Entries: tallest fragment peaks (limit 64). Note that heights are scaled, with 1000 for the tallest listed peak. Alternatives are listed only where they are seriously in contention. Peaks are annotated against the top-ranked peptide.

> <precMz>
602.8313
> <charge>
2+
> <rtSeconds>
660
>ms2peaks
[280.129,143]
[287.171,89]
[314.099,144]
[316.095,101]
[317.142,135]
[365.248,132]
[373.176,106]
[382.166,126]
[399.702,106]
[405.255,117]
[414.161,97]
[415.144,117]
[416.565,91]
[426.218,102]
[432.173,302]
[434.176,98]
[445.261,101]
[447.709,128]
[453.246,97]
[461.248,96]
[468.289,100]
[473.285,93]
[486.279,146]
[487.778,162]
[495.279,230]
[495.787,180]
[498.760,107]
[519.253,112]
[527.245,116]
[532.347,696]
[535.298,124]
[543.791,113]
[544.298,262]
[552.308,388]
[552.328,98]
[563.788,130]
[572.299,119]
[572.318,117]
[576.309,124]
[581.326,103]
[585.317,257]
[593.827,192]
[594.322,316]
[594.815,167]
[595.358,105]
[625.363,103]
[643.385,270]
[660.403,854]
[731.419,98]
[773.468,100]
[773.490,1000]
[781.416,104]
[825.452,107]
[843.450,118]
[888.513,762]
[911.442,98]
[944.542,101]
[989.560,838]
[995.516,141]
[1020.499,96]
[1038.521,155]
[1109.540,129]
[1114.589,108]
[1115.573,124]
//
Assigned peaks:
532.347: y4
660.403: y5 +Q
773.490: y6 +L
888.513: y7 +D
989.560: y8 +T
495.279: y8 2+
552.308: y9 2+ +N
317.142: b3 +TNT
432.173: b4 +D
643.385: y5-NH3
486.279: y8-H2O 2+
543.791: y9-NH3 2+
414.161: b4-H2O
415.144: b4-NH3
527.245: b5-H2O
593.827: p-H2O 2+
594.322: p-NH3 2+
Best match: TNTDLQK(+57.02)SLK (leaning, 70%) or something unlisted (doubtful, 30%)
Observed mass: 1203.648 Da

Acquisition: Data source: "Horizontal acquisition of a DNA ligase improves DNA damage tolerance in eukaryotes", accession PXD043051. Organism of origin: Adineta vaga. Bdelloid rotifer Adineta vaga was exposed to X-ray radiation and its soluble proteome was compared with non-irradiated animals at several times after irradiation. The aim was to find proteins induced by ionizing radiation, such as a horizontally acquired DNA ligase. Conditions of this sample: material: whole animal soluble protein extract. The digestion used trypsin. The measurements were made on timsTOF Pro.